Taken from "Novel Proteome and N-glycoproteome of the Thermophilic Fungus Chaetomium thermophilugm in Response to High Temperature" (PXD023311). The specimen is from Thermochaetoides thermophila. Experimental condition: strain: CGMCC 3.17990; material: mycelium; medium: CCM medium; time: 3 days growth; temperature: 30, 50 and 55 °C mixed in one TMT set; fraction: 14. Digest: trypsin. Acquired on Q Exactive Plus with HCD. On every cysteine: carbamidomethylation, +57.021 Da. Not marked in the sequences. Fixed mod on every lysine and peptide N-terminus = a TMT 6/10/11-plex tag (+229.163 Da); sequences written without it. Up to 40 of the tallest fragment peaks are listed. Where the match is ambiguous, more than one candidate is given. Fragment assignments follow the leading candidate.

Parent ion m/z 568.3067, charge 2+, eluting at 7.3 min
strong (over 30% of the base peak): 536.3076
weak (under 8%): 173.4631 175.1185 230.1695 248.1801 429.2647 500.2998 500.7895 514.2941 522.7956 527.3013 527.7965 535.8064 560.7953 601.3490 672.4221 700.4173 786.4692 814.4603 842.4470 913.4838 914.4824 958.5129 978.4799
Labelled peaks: 536.3076 [parent-CH4SO^2]; 601.3490 [b5]; 814.4603 [b7]; 700.4173 [b6]; 500.2998 [b4]; 175.1185 [y1]; 230.1695 [tag ion]; 786.4692 [a7]; 672.4221 [a6]; 429.2647 [b3]
Proposed peptide: GAAATVNM[Oxidation]R
Conf.: 90%
Molecular formula: C43[13C]4H83N14[15N]O15S; Precursor error: -2.6 ppm; Matched intensity: 80%; Backbone bonds with an ion: 6 of 8; Protein match: fumarate hydratase (CTHT_0012530, G0S168); Order not shown by the fragments: G1-A3